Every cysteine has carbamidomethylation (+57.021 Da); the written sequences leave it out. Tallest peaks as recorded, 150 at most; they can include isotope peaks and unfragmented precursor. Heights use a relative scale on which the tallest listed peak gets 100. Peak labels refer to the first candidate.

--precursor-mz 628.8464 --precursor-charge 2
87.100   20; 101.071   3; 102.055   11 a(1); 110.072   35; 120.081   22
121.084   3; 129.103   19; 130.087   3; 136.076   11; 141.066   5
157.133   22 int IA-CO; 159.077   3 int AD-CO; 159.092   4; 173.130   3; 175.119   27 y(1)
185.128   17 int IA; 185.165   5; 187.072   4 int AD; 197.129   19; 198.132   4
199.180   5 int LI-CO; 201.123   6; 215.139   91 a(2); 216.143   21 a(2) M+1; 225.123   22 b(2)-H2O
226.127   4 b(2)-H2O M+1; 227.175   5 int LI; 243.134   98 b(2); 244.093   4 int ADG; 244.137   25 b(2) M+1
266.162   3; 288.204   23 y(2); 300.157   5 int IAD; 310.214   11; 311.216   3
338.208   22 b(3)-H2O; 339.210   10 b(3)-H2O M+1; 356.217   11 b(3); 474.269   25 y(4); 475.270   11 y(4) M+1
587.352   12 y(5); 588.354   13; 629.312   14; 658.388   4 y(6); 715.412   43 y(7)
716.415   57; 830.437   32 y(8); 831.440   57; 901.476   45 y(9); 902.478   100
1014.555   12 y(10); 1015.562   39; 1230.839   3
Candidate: ELIADGALGEIR
Confidence: 0.99
Modified residues: none | Molecular formula: C54H93N15O19 | Precursor mass error: +0.8 ppm | Share of listed intensity explained: 57% | Backbone bonds with an ion: 9 of 11 | Neutral mass: 1255.678 Da

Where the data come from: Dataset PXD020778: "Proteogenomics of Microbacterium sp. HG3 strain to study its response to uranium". Species of origin: Microbacterium sp. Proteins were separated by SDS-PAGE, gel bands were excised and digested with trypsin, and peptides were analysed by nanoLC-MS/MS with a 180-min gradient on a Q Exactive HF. Conditions of this sample: strain: HG3. Digestion enzyme: trypsin. Instrument used: Q Exactive HF.